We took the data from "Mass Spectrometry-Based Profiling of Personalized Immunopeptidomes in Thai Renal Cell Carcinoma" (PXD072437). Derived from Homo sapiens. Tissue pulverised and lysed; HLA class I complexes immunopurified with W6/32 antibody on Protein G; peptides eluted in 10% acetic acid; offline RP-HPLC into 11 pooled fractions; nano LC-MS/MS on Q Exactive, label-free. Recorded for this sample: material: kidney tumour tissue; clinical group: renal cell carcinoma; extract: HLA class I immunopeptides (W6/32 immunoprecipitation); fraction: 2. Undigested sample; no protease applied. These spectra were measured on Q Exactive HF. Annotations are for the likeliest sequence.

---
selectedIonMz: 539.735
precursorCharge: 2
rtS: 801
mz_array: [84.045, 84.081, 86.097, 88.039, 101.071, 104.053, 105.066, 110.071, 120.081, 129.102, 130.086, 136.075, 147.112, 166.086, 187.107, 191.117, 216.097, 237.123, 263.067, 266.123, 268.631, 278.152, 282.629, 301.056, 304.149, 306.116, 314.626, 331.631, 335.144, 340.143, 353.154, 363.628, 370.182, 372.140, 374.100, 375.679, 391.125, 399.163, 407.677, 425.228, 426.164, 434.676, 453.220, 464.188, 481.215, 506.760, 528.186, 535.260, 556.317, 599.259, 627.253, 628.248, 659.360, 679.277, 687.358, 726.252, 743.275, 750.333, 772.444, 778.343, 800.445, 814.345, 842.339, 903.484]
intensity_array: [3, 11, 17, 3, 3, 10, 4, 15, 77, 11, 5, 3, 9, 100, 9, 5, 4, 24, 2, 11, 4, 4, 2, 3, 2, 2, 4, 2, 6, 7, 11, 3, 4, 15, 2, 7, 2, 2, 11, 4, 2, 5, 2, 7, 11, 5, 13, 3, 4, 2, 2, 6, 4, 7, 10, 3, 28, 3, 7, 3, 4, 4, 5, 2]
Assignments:
| m/z | ion |
|---|---|
| 166.086 | y1 |
| 120.081 | immonium F |
| 743.275 | b6 |
| 237.123 | y2 |
| 372.140 | b6^2 |
| 110.071 | immonium H |
| 528.186 | int HQM(+15.99)D |
| 353.154 | b3 |
| 481.215 | b4 |
| 266.123 | int QH |
| 104.053 | immonium M |
| 464.188 | b4-NH3 |
| 679.277 | b6-CH4SO |
| 628.248 | b5 |
| 335.144 | b3-H2O |
| 842.339 | b7 |
| 314.626 | b5^2 |
| 814.345 | a7 |
| 216.097 | b2 |
| 778.343 | b7-CH4SO |
| 88.039 | immonium D |
| 84.045 | immonium Q-NH3 |
| 726.252 | b6-NH3 |
| 363.628 | b6-NH3^2 |
| 101.071 | immonium Q |
| 391.125 | int QM(+15.99)D |
| 306.116 | b5-NH3^2 |
| 263.067 | int M(+15.99)D |
| 453.220 | a4 |
Peptide call: SQHQM(+15.99)DVAF
Certainty: 99%
Molecular formula: C45H67N13O16S
Monoisotopic mass: 1077.4549 Da
Matched intensity: 68%
Bond coverage: 7 of 8
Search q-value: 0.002
Neutral mass: 1077.455 Da
Order not fixed by the main ion series: S1-Q2